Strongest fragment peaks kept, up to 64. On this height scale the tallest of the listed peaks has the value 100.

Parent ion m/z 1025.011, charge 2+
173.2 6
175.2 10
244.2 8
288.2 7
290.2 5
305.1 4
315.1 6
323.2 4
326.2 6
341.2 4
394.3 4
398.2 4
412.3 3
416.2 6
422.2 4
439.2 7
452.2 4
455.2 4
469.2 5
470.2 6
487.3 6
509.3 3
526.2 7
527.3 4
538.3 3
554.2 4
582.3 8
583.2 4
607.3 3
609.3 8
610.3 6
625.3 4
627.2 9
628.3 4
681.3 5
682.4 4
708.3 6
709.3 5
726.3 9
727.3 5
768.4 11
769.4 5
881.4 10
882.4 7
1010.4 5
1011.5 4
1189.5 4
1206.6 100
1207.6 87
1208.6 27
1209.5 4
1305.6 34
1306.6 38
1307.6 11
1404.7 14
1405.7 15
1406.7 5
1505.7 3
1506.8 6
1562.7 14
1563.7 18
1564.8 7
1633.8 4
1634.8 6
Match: TADQAGTVVPVEISVYEDR [0.99]
PTMs: none; Monoisotopic mass: 2048.0062 Da; Cleavages seen: 15 of 18; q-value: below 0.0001; Species: Trichodesmium erythraeum; Observed mass: 2048.007 Da
Peak annotations:
173.2: b2+
175.2: y1+
288.2: b3+
290.2: y2+
398.2: b4-H2O+
416.2: b4+
469.2: b5-H2O+
470.2: b5-NH3+
487.3: b5+
526.2: b6-H2O+
582.3: y4+
583.2: y4+ isotope
627.2: b7-H2O+
681.3: y5+
726.3: b8-H2O+
768.4: y6+
769.4: y6+ isotope
881.4: y7+
1010.4: y8+
1011.5: y8+ isotope
1189.5: y10-NH3+
1206.6: y10+
1207.6: y10+ isotope
1305.6: y11+
1404.7: y12+
1405.7: y12+ isotope
1505.7: y13+
1562.7: y14+
1633.8: y15+

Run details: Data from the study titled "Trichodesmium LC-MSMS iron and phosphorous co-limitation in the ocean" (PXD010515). Source organism: Trichodesmium erythraeum IMS101. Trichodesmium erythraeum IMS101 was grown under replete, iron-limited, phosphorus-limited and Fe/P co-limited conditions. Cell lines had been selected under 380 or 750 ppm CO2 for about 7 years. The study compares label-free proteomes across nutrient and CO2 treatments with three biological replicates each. Sample details: strain: IMS101. Proteolysis was carried out with trypsin. Data acquired on Orbitrap Fusion. Low-resolution MS/MS; allow 0.5 m/z on fragment masses.